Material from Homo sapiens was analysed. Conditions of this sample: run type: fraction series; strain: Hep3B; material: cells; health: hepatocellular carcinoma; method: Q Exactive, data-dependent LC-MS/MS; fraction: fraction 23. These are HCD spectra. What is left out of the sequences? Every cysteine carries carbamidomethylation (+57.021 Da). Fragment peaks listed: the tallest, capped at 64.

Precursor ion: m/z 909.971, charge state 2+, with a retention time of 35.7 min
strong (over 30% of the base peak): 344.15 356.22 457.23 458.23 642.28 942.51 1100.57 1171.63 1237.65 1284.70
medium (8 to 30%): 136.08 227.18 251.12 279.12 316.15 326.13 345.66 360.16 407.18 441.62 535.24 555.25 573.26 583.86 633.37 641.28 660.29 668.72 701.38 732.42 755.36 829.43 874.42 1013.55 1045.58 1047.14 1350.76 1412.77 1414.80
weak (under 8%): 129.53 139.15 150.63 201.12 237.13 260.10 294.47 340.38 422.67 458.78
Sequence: FMQQLASALQFLHER
Probability correct: 0.99
Modifications: none
Calculated mass: 1817.9247 Da
Matched intensity: 32%
Bond coverage: 9 of 14
From protein: Serine/threonine-protein kinase ULK3 (ULK3, Q6PHR2)
Protein positions: 117-131
Measured neutral mass: 1817.927 Da
Peak identities: y10 1171.63 | y9 1100.57 | y7 942.51 | y11 1284.70 | a2 251.12 | y6 829.43 | b3 407.18 | y8 1013.55 | y12 1412.77 | b4 535.24 | y5 701.38 | b2 279.12